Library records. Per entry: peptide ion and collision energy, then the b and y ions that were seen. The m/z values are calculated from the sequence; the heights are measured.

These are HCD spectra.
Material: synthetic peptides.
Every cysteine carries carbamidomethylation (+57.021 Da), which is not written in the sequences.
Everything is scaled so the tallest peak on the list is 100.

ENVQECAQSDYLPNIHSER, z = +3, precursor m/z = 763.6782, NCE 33
175.119	8	y1+
244.093	22	b2+
304.162	2	y2+
343.161	7	b3+
391.194	10	y3+
426.720	25	y7++
471.220	2	b4+
483.262	3	y8++
528.253	21	y4+
641.337	7	y5+
665.823	3	y11++
755.379	8	y6+
765.371	5	y13++
831.330	1	b7+
845.386	3	y14++
852.432	100	y7+
965.516	12	y8+
1128.580	10	y9+
1161.448	1	b10+
1243.607	7	y10+
1330.639	12	y11+
1458.697	1	y12+

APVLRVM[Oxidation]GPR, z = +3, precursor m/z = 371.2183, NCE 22
169.097	13	b2+
175.119	1	y1+
238.618	1	y4++
268.166	2	b3+
269.179	1	b5++
272.172	1	y2+
288.152	1	y5++
318.713	1	b6++
329.193	1	y3+
366.203	6	y6++
381.250	1	b4+
392.231	1	b7++
422.745	51	y7++
472.279	100	y8++
476.229	1	y4+
520.805	46	y9++
575.297	1	y5+

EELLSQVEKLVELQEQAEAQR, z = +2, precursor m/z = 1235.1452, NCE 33
175.119	21	y1+
259.092	52	b2+
303.178	7	y2+
372.177	73	b3+
374.215	32	y3+
485.261	18	b4+
503.257	12	y4+
572.293	14	b5+
574.294	18	y5+
700.351	15	b6+
702.353	27	y6+
771.418	9	y13++
799.420	19	b7+
831.396	31	y7+
835.939	4	y14++
885.473	3	y15++
928.462	8	b8+
949.503	3	y16++
959.454	40	y8+
993.019	19	y17++
1049.561	11	y18++
1056.557	4	b9+
1072.538	53	y9+
1106.103	12	y19++
1169.641	26	b10+
1170.624	10	y20++
1201.581	94	y10+
1268.710	16	b11+
1300.649	100	y11+
1397.752	8	b12+
1413.733	82	y12+
1541.828	46	y13+
1670.871	57	y14+
1769.939	29	y15+
1897.998	7	y16+
1985.030	16	y17+

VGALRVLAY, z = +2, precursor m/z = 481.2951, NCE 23
157.097	15	b2+
182.081	84	y1+
228.134	9	b3+
253.118	56	y2+
298.698	1	b6++
355.240	10	b7++
366.202	3	y3+
390.758	22	b8++
403.250	4	y7++
431.761	1	y8++
465.271	2	y4+
497.319	7	b5+
596.388	10	b6+
621.372	12	y5+
709.472	75	b7+
734.456	12	y6+
780.509	100	b8+
805.493	26	y7+
862.515	53	y8+

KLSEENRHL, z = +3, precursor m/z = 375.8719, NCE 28
132.102	14	y1+
242.186	3	b2+
269.161	8	y2+
270.156	15	y4++
334.677	6	y5++
399.199	12	y6++
425.262	4	y3+
429.227	3	b7++
442.715	100	y7++
497.757	7	b8++
499.257	66	y8++
539.305	21	y4+
668.347	31	y5+
797.390	26	y6+
884.422	43	y7+

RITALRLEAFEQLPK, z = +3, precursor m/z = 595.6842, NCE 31
147.113	9	y1+
244.166	100	y2+
356.235	4	b6++
357.250	5	y3+
381.213	1	y6++
412.777	1	b7++
442.277	1	b4+
477.298	5	b8++
485.308	3	y4+
512.817	4	b9++
555.361	1	b5+
586.351	12	b10++
614.351	1	y5+
650.872	31	b11++
707.906	1	y12++
714.902	61	b12++
761.419	1	y6+
771.444	72	b13++
814.972	1	y14++
832.456	1	y7+
961.499	1	y8+
1074.583	1	y9+

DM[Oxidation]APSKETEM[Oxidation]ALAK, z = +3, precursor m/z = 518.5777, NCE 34
147.113	43	y1+
218.150	32	y2+
263.070	100	b2+
331.234	8	y3+
334.107	18	b3+
388.168	2	b7++
390.202	1	y7++
402.271	8	y4+
518.771	14	y9++
549.307	8	y5+
562.287	12	y10++
610.813	58	y11++
646.332	34	y12++
678.349	7	y6+
775.329	1	b7+
779.397	10	y7+
908.439	8	y8+
1036.534	3	y9+
1123.566	4	y10+

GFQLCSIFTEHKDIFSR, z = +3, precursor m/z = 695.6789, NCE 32
175.119	9	y1+
205.097	27	b2+
262.151	4	y2+
333.156	35	b3+
409.219	11	y3+
446.240	6	b4+
451.746	15	y7++
516.267	5	y8++
522.303	19	y4+
566.791	14	y9++
637.330	22	y5+
640.325	43	y10++
696.867	23	y11++
740.383	53	y12++
765.425	17	y6+
820.398	100	y13++
876.941	63	y14++
902.484	27	y7+
940.970	12	y15++
1031.527	14	y8+
1132.575	28	y9+
1279.643	27	y10+
1392.727	5	y11+
1479.759	7	y12+
1639.790	4	y13+

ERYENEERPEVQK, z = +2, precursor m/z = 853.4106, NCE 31
286.151	32	b2+
578.257	24	b4+
600.335	36	y5+
666.794	53	b10++
716.329	20	b11++
780.358	77	b12++
788.889	100	y12++
821.342	22	b6+
885.479	43	y7+
1128.564	28	y9+
1420.670	19	y11+

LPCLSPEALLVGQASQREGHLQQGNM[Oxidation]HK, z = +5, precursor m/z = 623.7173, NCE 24
147.113	1	y1+
211.144	1	b2+
371.175	1	b3+
484.259	1	b4+
486.240	1	y8++
554.769	1	y9++
555.934	1	y14+++
571.291	5	b5+
579.613	2	y15+++
583.280	2	y10++
622.299	7	y16+++
641.306	87	y17+++
674.329	100	y18+++
712.024	47	y19+++
715.369	1	b20+++
725.852	1	y12++
730.330	1	y6+
749.719	7	y20+++
773.398	4	y21+++
797.386	9	b7+
816.412	1	y22+++
833.397	1	y14++
868.423	20	b8+
868.916	1	y15++
961.456	1	y17++
981.507	16	b9+
1094.591	4	b10+

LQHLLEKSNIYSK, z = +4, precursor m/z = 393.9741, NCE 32
147.113	65	y1+
199.108	11	y3++
234.145	100	y2+
242.150	10	b2+
355.201	3	b9+++
361.201	34	y9+++
379.209	67	b3+
397.208	99	y3+
420.235	17	y7++
444.582	13	y11+++
476.261	20	b12+++
484.756	9	y8++
492.293	22	b4+
510.292	37	y4+
532.298	9	b9++
541.298	26	y9++
588.840	4	b10++
597.840	22	y10++
624.335	21	y5+
666.370	7	y11++
711.367	64	y6+
734.420	14	b6+
839.462	24	y7+
949.547	2	b8+
968.505	17	y8+
1081.589	3	y9+

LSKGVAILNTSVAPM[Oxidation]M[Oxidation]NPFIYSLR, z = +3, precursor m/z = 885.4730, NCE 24
175.119	4	y1+
201.123	1	b2+
375.235	8	y3+
448.255	2	y7++
485.308	4	b5+
538.298	17	y4+
542.822	2	b11++
556.345	5	b6+
627.874	2	b13++
651.382	5	y5+
652.312	1	y10++
669.429	8	b7+
700.839	100	y11++
736.357	21	y12++
782.513	4	b8+
785.891	1	y13++
798.451	2	y6+
895.504	18	y7+
993.495	3	y17++
1009.547	6	y8+
1084.636	4	b11+
1183.704	7	b12+
1254.742	27	b13+
1303.617	2	y10+
1400.670	22	y11+
1471.707	4	y12+

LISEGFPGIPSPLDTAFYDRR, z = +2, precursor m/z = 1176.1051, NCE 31
175.119	22	y1+
227.175	3	b2+
331.220	100	y2+
500.271	4	b5+
609.310	2	y4+
627.317	2	y10++
647.340	14	b6+
719.360	21	y12++
756.379	2	y5+
775.902	5	y13++
801.414	13	b8+
852.939	34	y15++
914.498	28	b9+
926.473	5	y16++
928.464	70	y7+
954.984	41	y17++
1019.505	2	y18++
1043.490	3	y8+
1063.021	7	y19++
1098.583	3	b11+
1119.563	3	y20++
1253.627	2	y10+
1423.747	8	b14+
1437.712	14	y12+
1704.870	5	y15+